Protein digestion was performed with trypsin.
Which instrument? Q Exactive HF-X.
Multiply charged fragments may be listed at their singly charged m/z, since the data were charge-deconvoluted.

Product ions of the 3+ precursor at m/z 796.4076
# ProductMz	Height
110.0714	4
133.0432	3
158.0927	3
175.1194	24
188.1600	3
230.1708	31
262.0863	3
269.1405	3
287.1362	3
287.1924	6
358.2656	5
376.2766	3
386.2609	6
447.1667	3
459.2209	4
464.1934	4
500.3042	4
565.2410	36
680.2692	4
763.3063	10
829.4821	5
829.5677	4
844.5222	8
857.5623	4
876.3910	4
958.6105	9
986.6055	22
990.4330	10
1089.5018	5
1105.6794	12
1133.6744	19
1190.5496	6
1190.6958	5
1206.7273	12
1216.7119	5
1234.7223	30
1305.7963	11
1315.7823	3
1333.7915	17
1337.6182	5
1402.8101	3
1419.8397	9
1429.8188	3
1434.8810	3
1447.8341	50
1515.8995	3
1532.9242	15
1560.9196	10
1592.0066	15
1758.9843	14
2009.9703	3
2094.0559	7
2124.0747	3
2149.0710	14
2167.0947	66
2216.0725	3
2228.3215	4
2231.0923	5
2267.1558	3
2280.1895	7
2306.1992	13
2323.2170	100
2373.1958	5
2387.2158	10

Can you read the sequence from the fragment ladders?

Converting the precursor at m/z 796.4076 (3+) to neutral mass gives 2386.201 Da.

y ladder as read from the C-terminus, with water plus a proton (19.018) as the base:
y1 175.1194: +156.1016 = R
y3 464.1934: +289.0740 = a gap, perhaps C(+57.02) + E
y4 565.2410: +101.0476 = T
y5 680.2692: +115.0282 = D
From the last y ion up to MH+: 1706.94 = residues not identified by this step

Stepping through the b ions from the N-terminus, beginning from a proton (1.007):
b1 287.1924: +286.1851 = G with the terminal +229.16
b2 386.2609: +99.0685 = V
b3 500.3042: +114.0433 = N
b4 857.5623: +357.2581 = K(+229.16)
b5 986.6055: +129.0432 = E
b6 1133.6744: +147.0689 = F
b7 1234.7223: +101.0479 = T
b8 1333.7915: +99.0692 = V
b9 1447.8341: +114.0426 = N
b10 1560.9196: +113.0855 = L/I

Across the two ladders, b 1560.9196 to the complement of y 680.2692: 147.03 = M(+15.99)

Result: [TMT6plex]-GVNK[TMT6plex]EFTVNLM[Oxidation]DT[gap 289.0740]R, incomplete where a mass is shown. Each L may be isoleucine.

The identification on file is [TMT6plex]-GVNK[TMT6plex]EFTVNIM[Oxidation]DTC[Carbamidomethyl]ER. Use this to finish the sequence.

Gap 289.0740 -> C[Carbamidomethyl]E (289.073)
Total: 2386.203 Da calculated, 2386.201 Da from the precursor.

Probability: 99%
Marked peaks:
* 133.0432 = Imm-C(cam)
* 158.0927 = y(1)-NH3
* 175.1194 = y(1)
* 230.1708 = whole tag
* 287.1362 = y(2)-NH3
* 287.1924 = b(1)
* 358.2656 = a(2)
* 386.2609 = b(2)
* 447.1667 = y(3)-NH3
* 464.1934 = y(3)
* 500.3042 = b(3)
* 565.2410 = y(4)
* 680.2692 = y(5)
* 763.3063 = y(6)-CH4SO
* 829.5677 = a(4)
* 857.5623 = b(4)
* 876.3910 = y(7)-CH4SO
* 958.6105 = a(5)
* 986.6055 = b(5)
* 990.4330 = y(8)-CH4SO
* 1089.5018 = y(9)-CH4SO
* 1105.6794 = a(6)
* 1133.6744 = b(6)
* 1190.5496 = y(10)-CH4SO
* 1206.7273 = a(7)
* 1216.7119 = b(7)-H2O
* 1234.7223 = b(7)
* 1305.7963 = a(8)
* 1315.7823 = b(8)-H2O
* 1333.7915 = b(8)
* 1337.6182 = y(11)-CH4SO
* 1419.8397 = a(9)
* 1429.8188 = b(9)-H2O
* 1447.8341 = b(9)
* 1532.9242 = a(10)
* 1560.9196 = b(10)
* 1758.9843 = b(12)-CH4SO
* 2387.2158 = parent